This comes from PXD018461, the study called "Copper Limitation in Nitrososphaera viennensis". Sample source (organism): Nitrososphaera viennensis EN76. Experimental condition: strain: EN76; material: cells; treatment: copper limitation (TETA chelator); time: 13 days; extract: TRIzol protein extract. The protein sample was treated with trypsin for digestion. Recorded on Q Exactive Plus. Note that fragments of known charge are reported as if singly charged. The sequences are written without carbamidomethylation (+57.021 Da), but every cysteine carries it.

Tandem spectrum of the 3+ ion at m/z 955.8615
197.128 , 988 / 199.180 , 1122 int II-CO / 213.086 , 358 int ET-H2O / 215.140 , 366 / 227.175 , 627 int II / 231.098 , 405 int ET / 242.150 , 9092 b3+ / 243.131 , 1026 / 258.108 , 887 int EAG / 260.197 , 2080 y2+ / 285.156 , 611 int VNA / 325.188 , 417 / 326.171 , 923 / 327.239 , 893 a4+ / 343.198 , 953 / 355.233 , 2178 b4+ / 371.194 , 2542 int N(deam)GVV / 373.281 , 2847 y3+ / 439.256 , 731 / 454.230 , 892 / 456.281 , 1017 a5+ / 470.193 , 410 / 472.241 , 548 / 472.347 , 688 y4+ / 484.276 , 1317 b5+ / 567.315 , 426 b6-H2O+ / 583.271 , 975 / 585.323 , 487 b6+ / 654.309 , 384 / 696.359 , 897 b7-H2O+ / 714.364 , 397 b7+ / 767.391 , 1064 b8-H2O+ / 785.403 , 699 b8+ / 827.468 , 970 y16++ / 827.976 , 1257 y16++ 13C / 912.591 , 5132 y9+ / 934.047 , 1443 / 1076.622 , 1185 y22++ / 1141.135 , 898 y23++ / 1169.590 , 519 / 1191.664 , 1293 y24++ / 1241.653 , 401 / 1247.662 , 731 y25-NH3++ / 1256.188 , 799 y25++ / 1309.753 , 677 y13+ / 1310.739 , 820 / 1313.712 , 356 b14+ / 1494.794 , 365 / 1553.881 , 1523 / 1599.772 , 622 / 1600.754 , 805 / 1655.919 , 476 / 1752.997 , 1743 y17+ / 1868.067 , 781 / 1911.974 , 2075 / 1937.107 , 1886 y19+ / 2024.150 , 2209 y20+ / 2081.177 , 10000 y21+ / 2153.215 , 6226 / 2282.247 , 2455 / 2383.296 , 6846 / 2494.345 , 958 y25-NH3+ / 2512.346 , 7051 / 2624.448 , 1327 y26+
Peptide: GAIIETEAGSALVTSRPGQN(deam)GVVNAVLIK (95%)
Chemical formula: C124H213N35O42
Calculated mass: 2864.5607 Da
Error: +0.7 ppm
Backbone bonds with an ion: 16 of 28
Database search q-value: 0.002
Protein's organism: Nitrososphaera viennensis
Precursor neutral mass: 2864.563 Da